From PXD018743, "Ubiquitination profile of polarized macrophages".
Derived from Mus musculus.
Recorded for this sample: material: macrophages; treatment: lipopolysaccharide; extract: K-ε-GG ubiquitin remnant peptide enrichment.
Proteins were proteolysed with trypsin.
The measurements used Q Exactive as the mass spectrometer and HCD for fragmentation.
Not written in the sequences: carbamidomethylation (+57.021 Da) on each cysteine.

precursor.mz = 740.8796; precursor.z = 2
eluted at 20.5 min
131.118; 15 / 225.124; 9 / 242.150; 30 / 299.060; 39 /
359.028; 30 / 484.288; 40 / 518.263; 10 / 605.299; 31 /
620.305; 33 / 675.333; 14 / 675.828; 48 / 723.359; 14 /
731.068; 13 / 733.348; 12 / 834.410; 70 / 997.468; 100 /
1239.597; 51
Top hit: IQK[GG]YTQSSQGAR
Confidence in the match: secure
Modified residues: a diglycine remnant of ubiquitin on K3 | Chemical formula: C61H101N21O22 | Theoretical neutral mass: 1479.7430 Da | Cleavages seen: 6 of 11 | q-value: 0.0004 | From protein: CASP8 and FADD-like apoptosis regulator (Cflar, O35732) | Taxon: Mus musculus | Residues whose order the peaks leave open: I1-Q2, S8-R12
Fragment assignments:
225.124 b2-NH3
242.150 b2
484.288 b3
518.263 y5
605.299 y6
620.305 y10^2+
675.333 y11-H2O^2+
675.828 y11-NH3^2+
733.348 y7
834.410 y8
997.468 y9
1239.597 y10